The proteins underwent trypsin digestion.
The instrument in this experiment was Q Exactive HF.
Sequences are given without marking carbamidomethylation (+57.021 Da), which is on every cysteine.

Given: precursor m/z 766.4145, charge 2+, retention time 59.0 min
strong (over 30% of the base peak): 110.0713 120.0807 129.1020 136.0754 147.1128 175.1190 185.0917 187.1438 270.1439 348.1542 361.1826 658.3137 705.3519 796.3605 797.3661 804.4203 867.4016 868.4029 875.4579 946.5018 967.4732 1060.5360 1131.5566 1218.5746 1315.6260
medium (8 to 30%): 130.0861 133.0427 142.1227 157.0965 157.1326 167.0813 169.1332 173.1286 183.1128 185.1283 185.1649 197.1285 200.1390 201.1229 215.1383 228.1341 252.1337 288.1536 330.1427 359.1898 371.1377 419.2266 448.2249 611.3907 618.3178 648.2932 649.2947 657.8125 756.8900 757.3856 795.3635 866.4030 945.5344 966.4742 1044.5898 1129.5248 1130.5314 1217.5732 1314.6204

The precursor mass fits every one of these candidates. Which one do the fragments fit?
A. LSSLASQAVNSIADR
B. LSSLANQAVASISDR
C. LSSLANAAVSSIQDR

C; LSSLANAAVSSIQDR. Ion types: b and y; matched: 6 for A, 6 for B and 9 for C.

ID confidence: fairly confident, 90%
Fragment ions:
y10 1060.5360
y8 875.4579
y6 705.3519
y1 175.1190
y7 804.4203
y9 946.5018
b3-H2O 270.1439
b2 201.1229
b2-H2O 183.1128
SSLA internal 359.1898
b3 288.1536
a2 173.1286
y5 618.3178